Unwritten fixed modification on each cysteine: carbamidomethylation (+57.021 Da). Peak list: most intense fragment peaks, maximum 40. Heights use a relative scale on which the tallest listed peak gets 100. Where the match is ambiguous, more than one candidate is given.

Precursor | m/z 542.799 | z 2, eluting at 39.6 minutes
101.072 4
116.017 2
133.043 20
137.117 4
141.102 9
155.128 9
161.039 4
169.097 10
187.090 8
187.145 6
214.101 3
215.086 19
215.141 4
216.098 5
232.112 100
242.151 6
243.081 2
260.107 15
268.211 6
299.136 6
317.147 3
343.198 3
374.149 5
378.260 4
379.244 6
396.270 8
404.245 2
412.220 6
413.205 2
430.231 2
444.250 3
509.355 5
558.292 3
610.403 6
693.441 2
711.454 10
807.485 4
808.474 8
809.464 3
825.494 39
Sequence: CVNTTLQIK(+8.01)
ID confidence: 99%
Next best: none close
Taxon: Homo sapiens; Measured neutral mass: 1083.583 Da
Peak identities:
  155.128 y1 +K(+8.01)
  268.211 y2 +I
  396.270 y3 +Q
  509.355 y4 +L
  610.403 y5 +T
  711.454 y6 +T
  825.494 y7 +N
  260.107 b2 +CV
  374.149 b3 +N
  137.117 y1-H2O
  378.260 y3-H2O
  379.244 y3-NH3
  693.441 y6-H2O
  807.485 y7-H2O
  808.474 y7-NH3
  404.245 y7-H2O(2+)
  133.043 a1
  232.112 a2
  187.145 internal TL-CO
  215.141 internal TL
  216.098 internal NT
  242.151 internal LQ
  299.136 internal NTT-H2O
  317.147 internal NTT
  343.198 internal TLQ
  430.231 internal NTTL
  101.072 immonium Q

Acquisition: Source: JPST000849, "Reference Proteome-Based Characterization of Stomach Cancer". Organism: Homo sapiens. Sample details: strain: SNU-5; material: cells; health: stomach cancer; fraction: fraction 7. Digested with trypsin. Fragmentation was carried out by HCD, with Q Exactive as the instrument.